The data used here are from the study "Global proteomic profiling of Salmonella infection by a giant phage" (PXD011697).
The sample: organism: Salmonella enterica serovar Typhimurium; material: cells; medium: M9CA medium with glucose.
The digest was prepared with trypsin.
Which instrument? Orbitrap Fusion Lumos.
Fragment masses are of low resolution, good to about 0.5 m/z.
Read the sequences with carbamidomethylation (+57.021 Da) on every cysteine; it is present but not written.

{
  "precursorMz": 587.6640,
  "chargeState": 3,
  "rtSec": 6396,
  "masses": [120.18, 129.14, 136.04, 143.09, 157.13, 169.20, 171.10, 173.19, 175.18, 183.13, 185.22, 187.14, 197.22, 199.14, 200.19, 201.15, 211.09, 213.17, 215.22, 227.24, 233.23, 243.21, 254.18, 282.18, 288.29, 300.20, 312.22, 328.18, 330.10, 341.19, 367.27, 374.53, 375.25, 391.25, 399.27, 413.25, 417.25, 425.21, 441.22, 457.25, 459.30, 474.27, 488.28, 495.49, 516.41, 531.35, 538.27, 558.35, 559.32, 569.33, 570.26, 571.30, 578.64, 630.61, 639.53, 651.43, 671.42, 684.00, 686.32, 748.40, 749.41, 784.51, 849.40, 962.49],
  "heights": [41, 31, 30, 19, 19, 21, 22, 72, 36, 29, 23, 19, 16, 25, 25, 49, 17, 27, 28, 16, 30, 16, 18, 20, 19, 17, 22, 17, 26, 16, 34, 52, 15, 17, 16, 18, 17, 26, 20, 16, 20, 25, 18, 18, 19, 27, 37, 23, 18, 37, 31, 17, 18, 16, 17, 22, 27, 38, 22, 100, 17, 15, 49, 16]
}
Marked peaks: 120.18 is imm(F) | 157.13 is y1-H2O | 173.19 is a2 | 175.18 is y1 | 183.13 is b2-H2O | 201.15 is b2 | 330.10 is b3 | 391.25 is y3 | 425.21 is b4-H2O or y7++ | 457.25 is b9++ | 538.27 is y4 | 651.43 is y5 | 748.40 is y6 | 749.41 is y6 iso1 | 849.40 is y7 | 962.49 is y8
Ranked matches:
* SIELGVSLITPLFSER [firm, 99%]
Modified residues: none | Chemical formula: C80H133N19O25 | Precursor mass error: -1.0 ppm | Matched intensity: 35% | Bond coverage: 9 of 15 | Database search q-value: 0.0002